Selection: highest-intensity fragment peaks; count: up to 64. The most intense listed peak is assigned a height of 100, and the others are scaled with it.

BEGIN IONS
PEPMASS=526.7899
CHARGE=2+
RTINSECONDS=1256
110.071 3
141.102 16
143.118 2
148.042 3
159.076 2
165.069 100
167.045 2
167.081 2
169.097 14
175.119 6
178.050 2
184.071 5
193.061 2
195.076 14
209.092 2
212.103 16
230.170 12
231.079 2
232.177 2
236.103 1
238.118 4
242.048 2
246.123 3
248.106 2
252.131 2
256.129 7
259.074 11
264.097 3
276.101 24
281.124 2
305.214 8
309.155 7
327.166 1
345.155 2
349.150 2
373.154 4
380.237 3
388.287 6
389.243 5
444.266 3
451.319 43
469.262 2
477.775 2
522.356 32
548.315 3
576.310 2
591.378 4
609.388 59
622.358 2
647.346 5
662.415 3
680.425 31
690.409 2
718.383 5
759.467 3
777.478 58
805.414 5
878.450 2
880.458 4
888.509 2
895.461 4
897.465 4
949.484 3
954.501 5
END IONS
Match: M[+15.9949]QPASAK[+304.2071]
Reliability: near certain
Elemental formula: C38[13C]7H78N10[15N]2O14S
Error: -0.4 ppm
Bonds covered: 5 of 6
Observed mass: 1051.565 Da
Residues the ladder does not order: M1-Q2
Assigned peaks: [(609.388, "y3"), (777.478, "y5"), (451.319, "y1"), (522.356, "y2"), (680.425, "y4"), (276.101, "b2"), (212.103, "b2-CH4SO"), (141.102, "PA-CO internal"), (169.097, "PA internal"), (259.074, "b2-NH3"), (305.214, "cleaved tag"), (309.155, "b3-CH4SO"), (256.129, "PAS internal"), (389.243, "y5^2+"), (238.118, "PAS-H2O internal"), (373.154, "b3"), (591.378, "y3-H2O"), (759.467, "y5-H2O"), (380.237, "y5-H2O^2+"), (444.266, "y6-H2O^2+"), (662.415, "y4-H2O"), (159.076, "AS internal"), (888.509, "y6-NH3"), (345.155, "a3"), (248.106, "a2"), (327.166, "PASA internal")]

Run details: organism=Mus musculus. Sample conditions: material: chondrocytes; extract: total protein (unenriched); fraction: 02. The protein sample was treated with trypsin for digestion. Note that the instrument was Orbitrap Fusion Lumos.